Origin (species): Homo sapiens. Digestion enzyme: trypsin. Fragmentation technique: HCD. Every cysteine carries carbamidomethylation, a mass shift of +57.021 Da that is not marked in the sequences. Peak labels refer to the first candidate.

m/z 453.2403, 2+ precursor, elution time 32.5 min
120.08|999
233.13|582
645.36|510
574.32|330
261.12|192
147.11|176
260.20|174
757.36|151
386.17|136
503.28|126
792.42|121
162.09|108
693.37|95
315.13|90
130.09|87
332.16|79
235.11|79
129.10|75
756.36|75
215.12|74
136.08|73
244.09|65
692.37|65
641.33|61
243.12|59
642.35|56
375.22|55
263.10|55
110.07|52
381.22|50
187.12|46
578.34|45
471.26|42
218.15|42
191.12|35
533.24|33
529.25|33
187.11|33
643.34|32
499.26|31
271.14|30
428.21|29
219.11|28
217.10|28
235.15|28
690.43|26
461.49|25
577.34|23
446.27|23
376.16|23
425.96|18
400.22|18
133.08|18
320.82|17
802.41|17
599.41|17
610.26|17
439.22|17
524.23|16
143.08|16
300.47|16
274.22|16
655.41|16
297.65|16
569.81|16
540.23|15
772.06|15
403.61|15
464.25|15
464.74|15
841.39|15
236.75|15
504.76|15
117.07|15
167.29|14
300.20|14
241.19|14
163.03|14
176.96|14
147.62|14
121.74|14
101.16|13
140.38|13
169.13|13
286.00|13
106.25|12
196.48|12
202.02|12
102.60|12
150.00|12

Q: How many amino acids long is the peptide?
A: Its length is 9 residues.

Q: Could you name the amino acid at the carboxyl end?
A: It is lysine (K).

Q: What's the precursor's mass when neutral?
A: Neutral mass: 904.466 Da; formula: (m/z − 1.00728) × 2.

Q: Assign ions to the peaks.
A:
120.08  F immonium
129.10  y1-H2O
130.09  y1-NH3
143.08  int. AA
147.11  y1
191.12  int. FA-CO
215.12  y4-NH3++
219.11  int. FA
233.13  a2
243.12  b2-H2O
244.09  int. GAD
260.20  y2
261.12  b2
271.14  int. AAGA
315.13  int. AGAD
332.16  b3
375.22  y3
446.27  y4
503.28  y5
574.32  y6
645.36  y7
792.42  y8

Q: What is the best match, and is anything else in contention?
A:
#1 (ac)-AFAAGADIK (confidence 99%)

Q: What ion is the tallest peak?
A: The annotation at m/z 120.08 is F immonium, which stands for the immonium ion of phenylalanine.